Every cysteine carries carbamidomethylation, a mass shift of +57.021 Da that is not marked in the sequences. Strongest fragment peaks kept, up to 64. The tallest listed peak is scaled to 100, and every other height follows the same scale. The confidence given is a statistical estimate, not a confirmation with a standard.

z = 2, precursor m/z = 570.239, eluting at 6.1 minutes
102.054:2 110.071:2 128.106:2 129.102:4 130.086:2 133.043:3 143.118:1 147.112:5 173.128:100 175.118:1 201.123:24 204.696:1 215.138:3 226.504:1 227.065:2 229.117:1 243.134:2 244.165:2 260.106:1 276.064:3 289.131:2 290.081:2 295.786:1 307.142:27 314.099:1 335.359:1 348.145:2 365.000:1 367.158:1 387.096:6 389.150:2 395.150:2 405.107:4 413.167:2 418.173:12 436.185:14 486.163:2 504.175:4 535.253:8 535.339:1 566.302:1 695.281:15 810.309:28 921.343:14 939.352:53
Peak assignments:
147.112 → y1 +K
307.142 → y2 +C
436.185 → y3 +E
535.253 → y4 +V
695.281 → y5 +C
348.145 → y5^2+
810.309 → y6 +D
939.352 → y7 +E
201.123 → b2 +SL
129.102 → y1-H2O
130.086 → y1-NH3
289.131 → y2-H2O
418.173 → y3-H2O
921.343 → y7-H2O
173.128 → a2
215.138 → int LE-CO
229.117 → int VE
243.134 → int LE
260.106 → int CV
276.064 → int DC
290.081 → int EC
387.096 → int EDC-H2O
389.150 → int CVE
405.107 → int EDC
504.175 → int EDCV
102.054 → E immonium
133.043 → C(cam) immonium
Putative peptide: SLEDCVECK
Estimated probability: 99%
Elemental formula: C44H74N12O19S2 | Calculated monoisotopic mass: 1138.4635 Da | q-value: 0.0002 | Observed mass: 1138.463 Da | Order not fixed by the main ion series: S1-L2

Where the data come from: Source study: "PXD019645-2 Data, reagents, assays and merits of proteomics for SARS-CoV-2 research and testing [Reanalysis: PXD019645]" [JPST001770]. The digesting enzyme was trypsin. Data were collected on Orbitrap Fusion Lumos.